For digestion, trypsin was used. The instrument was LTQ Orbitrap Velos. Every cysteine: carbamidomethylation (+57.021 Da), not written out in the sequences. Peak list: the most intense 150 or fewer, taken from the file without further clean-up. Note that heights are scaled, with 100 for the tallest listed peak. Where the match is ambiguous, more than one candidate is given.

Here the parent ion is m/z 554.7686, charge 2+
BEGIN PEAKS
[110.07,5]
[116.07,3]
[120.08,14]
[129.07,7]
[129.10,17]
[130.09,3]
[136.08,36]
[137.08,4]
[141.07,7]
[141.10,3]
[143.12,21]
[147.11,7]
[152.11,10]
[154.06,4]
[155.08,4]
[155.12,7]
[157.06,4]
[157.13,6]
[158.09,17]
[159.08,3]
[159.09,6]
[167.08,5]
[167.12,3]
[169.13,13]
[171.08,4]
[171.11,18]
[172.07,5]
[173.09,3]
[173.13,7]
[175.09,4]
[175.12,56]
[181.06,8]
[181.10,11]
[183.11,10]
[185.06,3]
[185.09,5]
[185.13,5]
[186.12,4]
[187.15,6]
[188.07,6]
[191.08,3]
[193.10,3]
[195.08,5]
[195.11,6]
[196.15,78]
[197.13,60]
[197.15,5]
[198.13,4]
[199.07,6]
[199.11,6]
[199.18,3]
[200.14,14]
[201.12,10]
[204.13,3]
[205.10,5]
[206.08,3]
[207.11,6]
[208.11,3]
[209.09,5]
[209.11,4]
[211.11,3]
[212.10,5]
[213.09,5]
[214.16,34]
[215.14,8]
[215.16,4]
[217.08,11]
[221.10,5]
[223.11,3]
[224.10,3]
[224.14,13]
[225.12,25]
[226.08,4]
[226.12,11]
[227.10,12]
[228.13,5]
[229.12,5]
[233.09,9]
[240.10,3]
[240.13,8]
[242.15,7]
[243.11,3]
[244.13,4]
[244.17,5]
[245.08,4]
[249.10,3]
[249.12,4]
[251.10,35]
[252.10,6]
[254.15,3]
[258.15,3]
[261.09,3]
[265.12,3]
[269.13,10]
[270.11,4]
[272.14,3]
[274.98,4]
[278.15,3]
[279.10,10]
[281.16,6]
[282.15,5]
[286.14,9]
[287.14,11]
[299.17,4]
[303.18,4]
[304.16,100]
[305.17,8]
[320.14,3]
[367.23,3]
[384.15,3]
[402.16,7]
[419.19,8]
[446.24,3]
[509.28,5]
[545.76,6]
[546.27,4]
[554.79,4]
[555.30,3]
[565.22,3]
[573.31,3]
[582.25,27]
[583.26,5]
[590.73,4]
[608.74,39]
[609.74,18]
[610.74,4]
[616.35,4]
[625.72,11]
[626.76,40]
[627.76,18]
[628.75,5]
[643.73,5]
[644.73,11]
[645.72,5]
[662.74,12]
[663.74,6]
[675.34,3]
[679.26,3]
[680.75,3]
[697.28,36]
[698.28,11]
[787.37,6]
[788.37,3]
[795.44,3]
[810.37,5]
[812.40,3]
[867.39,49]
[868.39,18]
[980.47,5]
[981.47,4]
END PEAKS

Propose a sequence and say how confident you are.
{"QLGLDYDER": 0.99}

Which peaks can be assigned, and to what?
{"136.08": "imm. Y", "137.08": "imm. Y iso1", "158.09": "y1-NH3", "175.12": "y1", "214.16": "a2", "215.16": "a2 iso1", "224.14": "b2-H2O", "225.12": "b2-NH3", "242.15": "b2", "281.16": "b3-H2O", "282.15": "b3-NH3", "287.14": "y2-NH3", "299.17": "b3", "304.16": "y2", "305.17": "y2 iso1", "402.16": "y3-NH3", "419.19": "y3", "509.28": "b5-H2O", "545.76": "parent-H2O²⁺", "546.27": "parent-H2O²⁺ iso1", "582.25": "y4", "583.26": "y4 iso1", "697.28": "y5", "698.28": "y5 iso1", "787.37": "b7-H2O", "788.37": "b7-H2O iso1", "810.37": "y6", "867.39": "y7", "868.39": "y7 iso1", "980.47": "y8", "981.47": "y8 iso1"}

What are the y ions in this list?
y1, y2, y3, y4, y5, y6, y7 and y8.